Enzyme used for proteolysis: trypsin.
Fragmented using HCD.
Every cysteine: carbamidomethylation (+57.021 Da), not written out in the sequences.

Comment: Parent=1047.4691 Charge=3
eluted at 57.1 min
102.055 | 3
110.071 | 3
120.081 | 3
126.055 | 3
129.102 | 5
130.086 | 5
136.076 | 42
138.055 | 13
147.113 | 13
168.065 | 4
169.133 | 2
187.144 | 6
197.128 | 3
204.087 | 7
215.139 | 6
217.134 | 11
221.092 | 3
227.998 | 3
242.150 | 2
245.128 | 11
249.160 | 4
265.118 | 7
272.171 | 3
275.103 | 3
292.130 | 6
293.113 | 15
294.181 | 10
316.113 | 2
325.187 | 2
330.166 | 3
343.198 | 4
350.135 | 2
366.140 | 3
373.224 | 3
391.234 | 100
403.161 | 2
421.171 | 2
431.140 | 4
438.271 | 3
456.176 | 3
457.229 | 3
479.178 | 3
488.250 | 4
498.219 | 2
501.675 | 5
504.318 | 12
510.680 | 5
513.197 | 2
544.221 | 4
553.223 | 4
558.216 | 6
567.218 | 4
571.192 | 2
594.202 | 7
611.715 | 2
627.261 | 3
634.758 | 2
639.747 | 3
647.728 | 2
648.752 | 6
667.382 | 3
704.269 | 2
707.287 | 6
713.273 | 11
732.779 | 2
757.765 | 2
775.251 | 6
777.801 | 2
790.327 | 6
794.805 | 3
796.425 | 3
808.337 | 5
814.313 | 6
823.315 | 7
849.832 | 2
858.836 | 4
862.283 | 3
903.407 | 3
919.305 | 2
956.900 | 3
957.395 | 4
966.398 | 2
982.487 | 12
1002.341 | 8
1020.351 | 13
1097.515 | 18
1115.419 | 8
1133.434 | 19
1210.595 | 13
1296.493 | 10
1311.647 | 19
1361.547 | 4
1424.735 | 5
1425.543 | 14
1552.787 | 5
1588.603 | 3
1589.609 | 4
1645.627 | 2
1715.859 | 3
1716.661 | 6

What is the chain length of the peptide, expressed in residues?
Its length is 28 residues.

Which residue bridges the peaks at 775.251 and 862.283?
The gap amounts to 87.032; the matching residue is serine (S) at residue mass 87.032.

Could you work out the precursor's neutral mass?
It comes to 3139.385 Da, via (m/z − 1.00728) × 3.

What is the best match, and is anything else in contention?
TDCHGGM(ox)SGTIYEYGALTIDGEEYIPFK
Confidence: very high, 99%

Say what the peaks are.
imm(E) (102.055) | imm(H) (110.071) | imm(F) (120.081) | y1-H2O (129.102) | y1-NH3 (130.086) | imm(Y) (136.076) | y1 (147.113) | int. TI-CO (187.144) | int. TI-H2O (197.128) | int. TI (215.139) | int. PF-CO (217.134) | int. YG (221.092) | int. GAL (242.150) | int. PF (245.128) | int. YE-CO (265.118) | int. YE-H2O (275.103) | int. YGA (292.130) | int. YE (293.113) | y2 (294.181) | int. GEE (316.113) | int. TID (330.166) | int. GALT (343.198) | int. EYG (350.135) | y3-H2O (373.224) | y3 (391.234) | int. EYGA (421.171) | int. DGEE (431.140) | int. YEY (456.176) | int. GEEY (479.178) | b10-H2O²⁺ (501.675) | y4 (504.318) | b10²⁺ (510.680) | int. YEYG (513.197) | b11-H2O²⁺ (558.216) | b11²⁺ (567.218) | b5 (571.192) | b12-H2O²⁺ (639.747) | b12²⁺ (648.752) | y5 (667.382) | b13-H2O²⁺ (704.269) | b13²⁺ (713.273) | b7 (775.251) | b14²⁺ (794.805) | y6 (796.425) | b15-H2O²⁺ (814.313) | b15²⁺ (823.315) | b16-H2O²⁺ (849.832) | b16²⁺ (858.836) | b8 (862.283) | b9 (919.305) | b18-H2O²⁺ (956.900) | b18-H2O²⁺+i (957.395) | y8 (982.487) | b10-H2O (1002.341) | b10 (1020.351) | y9 (1097.515) | b11-H2O (1115.419) | b11 (1133.434) | y10 (1210.595) | b12 (1296.493) | y11 (1311.647) | b13-CH4SO (1361.547) | y12 (1424.735) | b13 (1425.543) | y14 (1552.787) | b14 (1588.603) | b14+i (1589.609) | b15 (1645.627) | y15 (1715.859) | b16 (1716.661)